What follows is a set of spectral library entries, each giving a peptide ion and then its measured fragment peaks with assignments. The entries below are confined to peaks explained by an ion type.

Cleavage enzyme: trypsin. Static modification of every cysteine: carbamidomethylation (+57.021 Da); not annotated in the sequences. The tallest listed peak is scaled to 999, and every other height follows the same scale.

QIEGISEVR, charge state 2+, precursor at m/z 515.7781
<pre>
    660.364	999 (y6)
    274.186	923 (y2)
    490.255	814 (y4)
    214.156	631 (a2)
    257.162	545 (y2-NH3)
    175.117	476 (y1)
    789.419	371 (y7)
    354.165	327 (b3-NH3)
    506.773	327 (p-H2O^2)
    224.138	294 (b2-H2O)
    771.407	258 (y7-H2O)
    403.238	254 (y3)
    603.356	254 (y5)
    225.123	218 (b2-NH3)
    410.199	218 (b4-H2O)
    473.238	182 (y4-NH3)
    472.259	145 (y4-H2O)
    643.344	145 (y6-NH3)
    739.367	109 (b7-H2O)
</pre>
Certainty: 99%

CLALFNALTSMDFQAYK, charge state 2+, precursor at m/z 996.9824
<pre>
    345.159	999 (b3)
    1388.649	435 (y12)
    246.128	338 (a2)
    274.122	283 (b2)
    1090.488	282 (y9)
    1203.570	246 (y10)
    989.448	224 (y8)
    1535.724	190 (y13)
    1274.606	186 (y11)
    771.372	122 (y6)
    656.338	95 (y5)
    458.245	75 (b4)
    381.214	70 (y3)
    773.370	69 (b7-NH3)
    310.175	53 (y2)
    509.273	33 (y4)
    1371.623	32 (y12-NH3)
    1648.806	31 (y14)
    902.409	30 (y7)
    185.129	17 (int LA)
    790.396	17 (b7)
    207.113	16 (int AY-CO)
    605.309	16 (b5)
    430.248	14 (a4)
    702.333	14 (b6-NH3)
    147.113	14 (y1)
    262.120	13 (int FN)
    462.198	12 (int DFQA)
    298.211	11 (int LAL)
    235.108	10 (int AY)
</pre>
Certainty: 99%